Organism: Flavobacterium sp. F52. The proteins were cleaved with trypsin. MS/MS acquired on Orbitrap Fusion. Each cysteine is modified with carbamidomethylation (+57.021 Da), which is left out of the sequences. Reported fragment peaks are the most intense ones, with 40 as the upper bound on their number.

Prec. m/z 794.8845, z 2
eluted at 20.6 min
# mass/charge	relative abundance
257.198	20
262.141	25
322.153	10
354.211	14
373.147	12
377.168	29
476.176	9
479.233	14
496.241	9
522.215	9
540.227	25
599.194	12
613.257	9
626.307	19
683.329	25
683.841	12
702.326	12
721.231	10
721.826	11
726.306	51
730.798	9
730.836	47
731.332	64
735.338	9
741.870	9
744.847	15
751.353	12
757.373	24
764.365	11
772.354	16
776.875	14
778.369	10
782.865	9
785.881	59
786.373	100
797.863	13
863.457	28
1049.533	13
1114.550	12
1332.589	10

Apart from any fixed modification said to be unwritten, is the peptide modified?
No.

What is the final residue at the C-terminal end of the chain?
K = lysine.

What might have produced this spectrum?
KKDYNTIWYDDK, near certain

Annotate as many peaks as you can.
b(2)+ 257.198, y(2)+ 262.141, b(3)-H2O+ 354.211, y(3)+ 377.168, y(4)-H2O+ 522.215, y(4)+ 540.227, b(11)++ 721.826, y(5)+ 726.306, y(11)++ 730.836, y(11)++ M+1 731.332, parent-H2O++ 785.881, parent-NH3++ 786.373, b(7)+ 863.457, b(8)+ 1049.533, y(10)+ 1332.589